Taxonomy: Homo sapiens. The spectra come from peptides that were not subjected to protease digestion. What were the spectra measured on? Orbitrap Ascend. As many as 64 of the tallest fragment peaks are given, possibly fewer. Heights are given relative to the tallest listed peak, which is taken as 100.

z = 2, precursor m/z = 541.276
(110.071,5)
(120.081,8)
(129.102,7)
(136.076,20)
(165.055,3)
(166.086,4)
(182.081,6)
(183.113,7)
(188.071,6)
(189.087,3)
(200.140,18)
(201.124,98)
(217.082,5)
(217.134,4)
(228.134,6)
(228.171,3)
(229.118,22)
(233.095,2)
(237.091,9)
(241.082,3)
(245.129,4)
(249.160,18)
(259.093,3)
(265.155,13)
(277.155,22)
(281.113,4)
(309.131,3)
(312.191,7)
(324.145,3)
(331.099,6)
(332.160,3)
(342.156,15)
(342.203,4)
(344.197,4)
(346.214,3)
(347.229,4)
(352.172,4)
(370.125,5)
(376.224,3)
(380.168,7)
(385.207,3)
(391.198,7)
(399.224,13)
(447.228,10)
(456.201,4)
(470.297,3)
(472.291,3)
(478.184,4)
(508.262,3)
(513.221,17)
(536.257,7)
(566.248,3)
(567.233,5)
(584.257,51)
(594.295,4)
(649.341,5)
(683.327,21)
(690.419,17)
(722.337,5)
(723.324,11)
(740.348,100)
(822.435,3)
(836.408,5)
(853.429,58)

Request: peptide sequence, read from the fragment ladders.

Charge 2+ and m/z 541.276 put the neutral mass of the precursor at 1080.537 Da.

Series: y; read from: C-terminus; start: water plus a proton (19.018):
y2 342.156: +323.138 = possibly H + W (order not shown)
y3 456.201: +114.045 = N
y4 513.221: +57.020 = G
y5 584.257: +71.036 = A
y6 683.327: +99.070 = V
y7 740.348: +57.021 = G
y8 853.429: +113.081 = L/I
From the final y ion to the whole peptide (MH+): 228.12 = possibly D + L/I, or E + V (order not shown)

b-ion series, N-terminus onward, starting at 1.007 (a proton):
b2 229.118: +228.111 = possibly D + L/I, or E + V, or M + P (order not shown)
b3 342.203: +113.085 = L/I
b4 399.224: +57.021 = G

These singly charged ions give only part of the sequence: [228.111]LGVAGN[323.138]. L stands for leucine or isoleucine, which have the same mass.

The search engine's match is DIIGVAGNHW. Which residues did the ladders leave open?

228.111 = DI (calculated 228.111)
323.138 = HW (calculated 323.138)
Calculated mass 1080.535 Da; observed 1080.537 Da.

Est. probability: 99%
Marked peaks: 110.071 is imm H; 201.124 is a2; 228.134 is GVA internal; 229.118 is b2; 309.131 is GNH internal; 324.145 is y2-H2O; 342.156 is y2; 342.203 is b3; 380.168 is AGNH internal; 399.224 is b4; 456.201 is y3; 513.221 is y4; 567.233 is y5-NH3; 584.257 is y5; 683.327 is y6; 723.324 is y7-NH3; 740.348 is y7; 836.408 is y8-NH3; 853.429 is y8